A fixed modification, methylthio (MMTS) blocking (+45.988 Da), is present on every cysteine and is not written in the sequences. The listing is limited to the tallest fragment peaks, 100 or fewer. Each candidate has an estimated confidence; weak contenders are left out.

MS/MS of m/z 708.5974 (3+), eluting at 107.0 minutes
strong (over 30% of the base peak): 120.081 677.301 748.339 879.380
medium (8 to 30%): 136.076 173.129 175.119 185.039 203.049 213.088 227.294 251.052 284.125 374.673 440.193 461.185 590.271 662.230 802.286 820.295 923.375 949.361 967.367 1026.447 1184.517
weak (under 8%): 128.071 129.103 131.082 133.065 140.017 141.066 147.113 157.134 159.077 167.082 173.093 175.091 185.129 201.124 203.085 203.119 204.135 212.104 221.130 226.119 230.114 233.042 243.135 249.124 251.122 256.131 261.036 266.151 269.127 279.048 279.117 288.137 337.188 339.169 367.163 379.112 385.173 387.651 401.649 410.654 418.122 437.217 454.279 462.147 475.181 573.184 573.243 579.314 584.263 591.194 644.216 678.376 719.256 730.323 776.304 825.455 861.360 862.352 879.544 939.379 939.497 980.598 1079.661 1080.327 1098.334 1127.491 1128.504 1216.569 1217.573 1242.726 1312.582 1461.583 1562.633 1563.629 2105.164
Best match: ECPN(deam)ATCGAGTFMASH(ox)FDR
Estimated confidence: 99%
Runners-up: none found
Monoisotopic mass: 2122.7675 Da; Error: +1.3 ppm; Intensity explained: 65%
Annotation: [(120.081, "immonium F"), (131.082, "internal GT-CO"), (141.066, "internal GT-H2O"), (159.077, "internal GT"), (173.093, "internal AT"), (175.091, "internal MA-CO"), (175.119, "y1"), (203.085, "internal MA"), (212.104, "internal AGT-H2O"), (213.088, "internal PN(deam)"), (221.130, "internal TF-CO"), (230.114, "internal AGT"), (249.124, "internal TF"), (251.052, "a2"), (251.122, "internal FM-CO"), (261.036, "b2-H2O"), (279.048, "b2"), (279.117, "internal FM"), (284.125, "internal PN(deam)A"), (374.673, "y6++"), (379.112, "internal ATCG"), (385.173, "internal PN(deam)AT"), (437.217, "y3"), (440.193, "y7++"), (573.243, "y4-NH3"), (590.271, "y4"), (591.194, "internal PN(deam)ATCG"), (677.301, "y5"), (730.323, "y6-H2O"), (748.339, "y6"), (862.352, "y7-NH3"), (879.380, "y7"), (923.375, "y17++"), (1026.447, "y8"), (1080.327, "b11-H2O"), (1098.334, "b11"), (1127.491, "y9"), (1128.504, "y9 iso1"), (1184.517, "y10"), (1312.582, "y12"), (1461.583, "y13"), (1562.633, "y14"), (1563.629, "y14 iso1")]

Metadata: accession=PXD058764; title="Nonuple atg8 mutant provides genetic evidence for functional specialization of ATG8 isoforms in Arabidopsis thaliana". The analysed material came from Arabidopsis thaliana. The proteins were cleaved with trypsin. Acquisition: HCD on Orbitrap Exploris 480.